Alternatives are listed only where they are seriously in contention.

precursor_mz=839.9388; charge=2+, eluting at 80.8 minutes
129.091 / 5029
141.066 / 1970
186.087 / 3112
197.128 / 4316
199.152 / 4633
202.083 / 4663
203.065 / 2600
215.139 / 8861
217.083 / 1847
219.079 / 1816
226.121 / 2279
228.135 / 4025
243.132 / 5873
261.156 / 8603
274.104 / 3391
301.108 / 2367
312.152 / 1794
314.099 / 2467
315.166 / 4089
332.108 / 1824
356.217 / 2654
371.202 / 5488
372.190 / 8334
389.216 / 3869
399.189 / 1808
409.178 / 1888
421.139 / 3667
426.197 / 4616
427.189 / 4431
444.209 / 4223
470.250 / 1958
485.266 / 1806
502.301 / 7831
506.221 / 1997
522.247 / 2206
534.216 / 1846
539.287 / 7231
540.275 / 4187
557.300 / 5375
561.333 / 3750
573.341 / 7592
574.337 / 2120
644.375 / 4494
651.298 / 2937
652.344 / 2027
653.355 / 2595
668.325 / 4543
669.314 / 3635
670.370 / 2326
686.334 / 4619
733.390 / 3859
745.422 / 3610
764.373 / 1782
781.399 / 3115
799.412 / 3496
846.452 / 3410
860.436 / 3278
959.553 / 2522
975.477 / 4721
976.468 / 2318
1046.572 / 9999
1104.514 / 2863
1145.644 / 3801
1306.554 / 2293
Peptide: SDAM(+15.99)LVSLIGDSIVSR
Probability: 99%
Modified residues: oxidation on M4
Molecular formula: C70H123N19O26S
Monoisotopic mass: 1677.8607 Da
Bonds covered: 9 of 15
Protein match: Capsular polysaccharide biosynthesis protein Cps4F (cps4F, A0A0H2UNL7)
Order not shown by the fragments: S1-D2, G10-D11, S12-R16
Peak assignments: 203.07 b2 | 274.10 b3 | 421.14 b4 | 534.22 b5 | 561.33 y5 | 573.34 y11^2 | 733.39 y7 | 846.45 y8 | 959.55 y9 | 1046.57 y10 | 1145.64 y11
Likely co-fragmented peptide: EISNLEILLGGADSEDDTAALQNK (3+), giving 243.13 b2 | 261.16 y2 | 389.22 y3 | 444.21 b4 | 686.33 b6 | 745.42 y7 | 799.41 b7 | 1104.51 y10

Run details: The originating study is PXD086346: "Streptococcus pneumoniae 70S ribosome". Sample organism: Streptococcus pneumoniae TIGR4. Protease for the digest: trypsin. MS used: Q Exactive HF.